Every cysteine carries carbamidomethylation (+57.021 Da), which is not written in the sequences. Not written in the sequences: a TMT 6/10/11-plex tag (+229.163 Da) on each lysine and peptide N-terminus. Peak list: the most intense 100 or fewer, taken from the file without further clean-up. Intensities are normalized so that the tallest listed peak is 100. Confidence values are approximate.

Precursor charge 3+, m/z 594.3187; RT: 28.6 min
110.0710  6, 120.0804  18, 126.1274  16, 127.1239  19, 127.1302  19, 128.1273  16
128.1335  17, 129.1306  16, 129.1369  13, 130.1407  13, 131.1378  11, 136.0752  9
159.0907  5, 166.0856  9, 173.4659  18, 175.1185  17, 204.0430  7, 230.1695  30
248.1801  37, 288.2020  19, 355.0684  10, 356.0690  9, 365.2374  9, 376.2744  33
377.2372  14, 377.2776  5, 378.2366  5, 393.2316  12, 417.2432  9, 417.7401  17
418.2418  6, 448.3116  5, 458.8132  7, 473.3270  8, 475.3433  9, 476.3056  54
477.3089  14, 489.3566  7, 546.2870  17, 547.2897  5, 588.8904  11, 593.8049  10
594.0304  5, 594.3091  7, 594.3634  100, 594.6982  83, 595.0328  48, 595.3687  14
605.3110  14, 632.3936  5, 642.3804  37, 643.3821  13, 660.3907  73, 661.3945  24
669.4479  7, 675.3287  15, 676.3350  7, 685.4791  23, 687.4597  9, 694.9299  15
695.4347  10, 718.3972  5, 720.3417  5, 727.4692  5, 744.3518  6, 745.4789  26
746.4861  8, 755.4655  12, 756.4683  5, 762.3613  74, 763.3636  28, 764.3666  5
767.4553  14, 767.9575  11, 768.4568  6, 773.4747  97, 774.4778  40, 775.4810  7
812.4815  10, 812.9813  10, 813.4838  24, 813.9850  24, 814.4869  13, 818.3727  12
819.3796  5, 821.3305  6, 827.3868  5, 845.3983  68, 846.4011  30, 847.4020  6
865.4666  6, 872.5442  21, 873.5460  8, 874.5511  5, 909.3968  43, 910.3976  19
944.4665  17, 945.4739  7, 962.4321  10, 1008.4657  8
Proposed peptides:
1. FVPSLVM[Oxidation]SEEEIR (0.90)
Molecular formula: C76[13C]4H130N17[15N]O25S
Calculated mass: 1779.9280 Da
Precursor error: +3.5 ppm
Explained intensity: 58%
Bond coverage: 11 of 12
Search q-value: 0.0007
Organism: Chaetomium thermophilum
Assigned peaks:
- 773.4747: b5+
- 762.3613: y6+
- 660.3907: b4+
- 845.3983: y7-CH4SO+
- 476.3056: b2+
- 909.3968: y7+
- 774.4778: b5+ isotope
- 642.3804: b4-H2O+
- 846.4011: y7-CH4SO+ isotope
- 230.1695: tag ion
- 763.3636: y6+ isotope
- 745.4789: a5+
- 661.3945: b4+ isotope
- 872.5442: b6+
- 127.1239: reporter
- 288.2020: y2+
- 127.1302: reporter
- 910.3976: y7+ isotope
- 120.0804: imm F
- 546.2870: y4+
- 944.4665: y8-CH4SO+
- 128.1335: reporter
- 175.1185: y1+
- 126.1274: reporter
- 129.1306: reporter
- 128.1273: reporter
- 675.3287: y5+
- 477.3089: b2+ isotope
- 377.2372: b1+
- 643.3821: b4-H2O+ isotope
- 129.1369: reporter
- 130.1407: reporter
- 755.4655: b5-H2O+
- 131.1378: reporter
- 417.2432: y3+
- 873.5460: b6+ isotope
- 746.4861: a5+ isotope
- 1008.4657: y8+
- 775.4810: b5+ 2nd isotope
- 945.4739: y8-CH4SO+ isotope
- 676.3350: y5+ isotope
- 744.3518: y6-H2O+
- 847.4020: y7-CH4SO+ 2nd isotope
- 756.4683: b5-H2O+ isotope
- 632.3936: a4+
- 547.2897: y4+ isotope
- 874.5511: b6+ 2nd isotope
- 448.3116: a2+
- 764.3666: y6+ 2nd isotope

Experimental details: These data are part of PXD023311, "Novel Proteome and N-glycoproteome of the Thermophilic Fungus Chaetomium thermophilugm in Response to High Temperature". Taxonomy: Thermochaetoides thermophila. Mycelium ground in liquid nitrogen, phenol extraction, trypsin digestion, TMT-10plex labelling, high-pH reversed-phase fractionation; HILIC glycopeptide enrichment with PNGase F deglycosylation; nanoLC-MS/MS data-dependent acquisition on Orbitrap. Experimental condition: strain: CGMCC 3.17990; material: mycelium; medium: CCM medium; time: 3 days growth; temperature: 30, 50 and 55 °C mixed in one TMT set; fraction: 13. The proteins underwent trypsin digestion. The measurements used Q Exactive Plus as the mass spectrometer and HCD for fragmentation.